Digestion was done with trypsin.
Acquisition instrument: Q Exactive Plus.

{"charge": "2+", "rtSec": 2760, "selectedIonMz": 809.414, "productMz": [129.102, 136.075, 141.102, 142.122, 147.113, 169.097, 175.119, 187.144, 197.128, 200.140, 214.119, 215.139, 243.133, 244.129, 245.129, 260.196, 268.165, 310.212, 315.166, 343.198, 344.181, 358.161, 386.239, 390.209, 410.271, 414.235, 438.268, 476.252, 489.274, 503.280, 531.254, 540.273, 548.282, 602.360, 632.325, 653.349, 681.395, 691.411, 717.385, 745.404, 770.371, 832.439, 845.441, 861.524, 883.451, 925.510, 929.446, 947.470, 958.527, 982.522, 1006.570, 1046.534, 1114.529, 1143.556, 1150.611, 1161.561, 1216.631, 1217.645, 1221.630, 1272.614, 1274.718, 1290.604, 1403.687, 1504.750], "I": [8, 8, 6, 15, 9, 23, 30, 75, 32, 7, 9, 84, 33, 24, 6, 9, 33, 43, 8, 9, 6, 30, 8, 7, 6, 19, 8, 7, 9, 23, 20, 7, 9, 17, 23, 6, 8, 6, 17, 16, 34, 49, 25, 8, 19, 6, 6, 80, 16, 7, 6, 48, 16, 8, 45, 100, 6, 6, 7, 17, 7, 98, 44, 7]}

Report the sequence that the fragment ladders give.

The precursor ion (m/z 809.414, charge 2+) has a neutral mass of 1616.813 Da.

Here is the y series, read from the C-terminus and starting from water plus a proton (19.018):
y1 147.113: +128.095 = K
y2 260.196: +113.083 = L/I
y4 503.280: +243.084 = a mass that would fit D + Q, or E + N, or G + W
y5 632.325: +129.045 = E
y6 745.404: +113.079 = L/I
y7 832.439: +87.035 = S
y8 947.470: +115.031 = D
y9 1046.534: +99.064 = V
y10 1161.561: +115.027 = D
y11 1290.604: +129.043 = E
y12 1403.687: +113.083 = L/I
MH+ minus the last y ion: 214.13 = a mass that would fit L/I + T

That gives [gap 214.13]LEDVDSLE[gap 243.084]LK; these steps do not settle the rest. Mass does not tell L from I, so L stands for either.

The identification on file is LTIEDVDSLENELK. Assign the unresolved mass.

LT weighs 214.132, for the gap of 214.13.
NE weighs 243.086, for the gap of 243.084.
Total: 1616.814 Da calculated, 1616.813 Da from the precursor.

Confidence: 0.99
Peak labels: y1-H2O 129.102, y1 147.113, a2 187.144, b2-H2O 197.128, b2 215.139, int(IE) 243.133, y2 260.196, b3-H2O 310.212, int(TIE) 344.181, int(IED) 358.161, y4 503.280, y5 632.325, b6-H2O 653.349, y6 745.404, y7 832.439, y8 947.470, y9 1046.534, y10-H2O 1143.556, y10 1161.561, y11 1290.604, y12 1403.687